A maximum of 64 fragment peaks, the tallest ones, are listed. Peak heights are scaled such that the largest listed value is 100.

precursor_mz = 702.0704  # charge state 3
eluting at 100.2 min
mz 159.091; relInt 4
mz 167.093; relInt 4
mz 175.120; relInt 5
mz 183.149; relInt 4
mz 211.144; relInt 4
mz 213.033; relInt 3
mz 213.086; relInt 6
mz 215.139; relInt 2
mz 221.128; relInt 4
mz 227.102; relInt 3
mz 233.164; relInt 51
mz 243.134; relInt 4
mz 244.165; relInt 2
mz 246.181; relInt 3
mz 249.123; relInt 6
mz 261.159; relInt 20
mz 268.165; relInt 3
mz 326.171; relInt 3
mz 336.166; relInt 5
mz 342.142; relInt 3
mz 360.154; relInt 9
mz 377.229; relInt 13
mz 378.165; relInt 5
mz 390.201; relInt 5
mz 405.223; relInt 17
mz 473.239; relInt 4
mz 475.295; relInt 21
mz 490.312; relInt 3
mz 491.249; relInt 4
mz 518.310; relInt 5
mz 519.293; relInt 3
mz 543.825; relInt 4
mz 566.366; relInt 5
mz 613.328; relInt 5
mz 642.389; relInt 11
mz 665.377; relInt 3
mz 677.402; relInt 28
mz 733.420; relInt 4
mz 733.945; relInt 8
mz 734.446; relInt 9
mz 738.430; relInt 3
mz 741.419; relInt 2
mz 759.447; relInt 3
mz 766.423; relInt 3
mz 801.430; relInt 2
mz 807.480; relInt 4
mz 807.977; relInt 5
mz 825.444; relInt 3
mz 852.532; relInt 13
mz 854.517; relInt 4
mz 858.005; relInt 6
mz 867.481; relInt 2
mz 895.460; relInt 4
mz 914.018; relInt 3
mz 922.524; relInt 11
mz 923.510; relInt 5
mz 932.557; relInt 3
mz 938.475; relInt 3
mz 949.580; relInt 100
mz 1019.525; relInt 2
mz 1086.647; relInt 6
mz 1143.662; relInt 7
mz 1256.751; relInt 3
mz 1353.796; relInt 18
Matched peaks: y1 +R (175.120); y6 (642.389); y8 +PL (852.532); y9 +P (949.580); y9++ (475.295); y10 +H (1086.647); y10++ (543.825); y11 +G (1143.662); y12 +L (1256.751); y13 +P (1353.796); y13++ (677.402); y14++ +L (733.945); y15++ +F (807.480); y16++ +T (858.005); y17++ +E (922.524); b2 +FL (261.159); b3 +E (390.201); b4 +T (491.249); y9-NH3 (932.557); y17-NH3++ (914.018); b4-H2O (473.239); a2 (233.164); int. LP-CO (183.149); int. LP (211.144); int. LE-CO (215.139); int. TF-CO (221.128); int. LE (243.134); int. TF (249.123); int. PLG (268.165); int. ETF-H2O (360.154); int. ETF (378.165); int. PLGH (405.223); y14++ iso1 (734.446); y15++ iso1 (807.977)
Peptide call: FLETFLPLGHPPLPGSLLR
Certainty: 99%
Modifications: none; Mass error: +0.6 ppm; Matched intensity: 78%; Bonds covered: 12 of 18; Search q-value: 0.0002; Protein's organism: Rattus norvegicus; Neutral mass: 2103.189 Da; Order taken from the database: F1-L2, P12-L13, P14-L18

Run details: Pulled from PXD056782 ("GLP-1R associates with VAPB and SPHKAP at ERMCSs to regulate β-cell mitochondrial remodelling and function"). The sample originates from Rattus norvegicus. Conditions of this sample: material: beta cell line (insulinoma cells); extract: anti-FLAG co-immunoprecipitate, on-bead tryptic digest. The protein sample was treated with trypsin for digestion. Measured on Q Exactive (HCD).